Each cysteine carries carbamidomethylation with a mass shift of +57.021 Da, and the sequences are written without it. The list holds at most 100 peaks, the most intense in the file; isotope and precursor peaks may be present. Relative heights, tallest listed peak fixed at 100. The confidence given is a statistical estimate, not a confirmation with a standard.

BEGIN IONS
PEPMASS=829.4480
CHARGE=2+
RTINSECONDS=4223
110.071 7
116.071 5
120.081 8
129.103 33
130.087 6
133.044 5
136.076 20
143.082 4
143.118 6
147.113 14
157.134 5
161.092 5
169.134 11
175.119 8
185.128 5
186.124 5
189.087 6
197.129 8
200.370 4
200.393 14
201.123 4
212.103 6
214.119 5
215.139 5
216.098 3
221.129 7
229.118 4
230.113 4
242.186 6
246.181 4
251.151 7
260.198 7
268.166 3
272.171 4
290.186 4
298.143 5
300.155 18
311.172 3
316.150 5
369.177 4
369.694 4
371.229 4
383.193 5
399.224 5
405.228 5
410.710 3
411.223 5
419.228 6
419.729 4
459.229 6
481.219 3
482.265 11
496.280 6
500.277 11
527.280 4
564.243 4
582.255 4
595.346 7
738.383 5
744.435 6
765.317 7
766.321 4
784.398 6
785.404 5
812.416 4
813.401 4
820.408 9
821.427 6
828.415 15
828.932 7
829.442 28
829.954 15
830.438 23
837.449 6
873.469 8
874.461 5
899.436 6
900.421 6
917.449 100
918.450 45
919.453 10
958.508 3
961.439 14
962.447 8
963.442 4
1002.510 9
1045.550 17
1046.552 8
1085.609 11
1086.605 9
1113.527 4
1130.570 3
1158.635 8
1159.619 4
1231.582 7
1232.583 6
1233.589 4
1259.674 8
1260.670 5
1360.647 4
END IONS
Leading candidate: AIDVTLKPPGSSGYPR (very high)
PTMs: none
Monoisotopic mass: 1656.8835 Da
Precursor mass error: -1.2 ppm
Explained intensity: 39%
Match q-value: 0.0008
Neutral mass: 1656.881 Da
Residues whose order the peaks leave open: A1-I2, P9-Y14
Fragment assignments: 136.076 is imm Y; 157.134 is a2; 175.119 is y1; 185.128 is b2; 272.171 is y2; 298.143 is DVT-H2O internal; 300.155 is b3; 316.150 is DVT internal; 371.229 is a4; 399.224 is b4; 459.229 is y9++; 482.265 is b5-H2O; 500.277 is b5; 595.346 is b6-H2O; 820.408 is y8; 899.436 is y9-H2O; 900.421 is y9-NH3; 917.449 is y9; 918.450 is y9 iso1; 919.453 is y9 iso2; 1045.550 is y10; 1046.552 is y10 iso1; 1158.635 is y11; 1259.674 is y12; 1260.670 is y12 iso1

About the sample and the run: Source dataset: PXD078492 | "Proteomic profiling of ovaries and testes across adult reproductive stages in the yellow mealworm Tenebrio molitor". The sample was obtained from Tenebrio molitor. Gonad proteins digested to peptides; EASY-nLC 1200 with C18 trap and 15 cm analytical column, 120-min gradient, Q Exactive HF, data-dependent acquisition. Proteins were proteolysed with trypsin. Acquisition details: instrument Q Exactive HF, fragmentation HCD.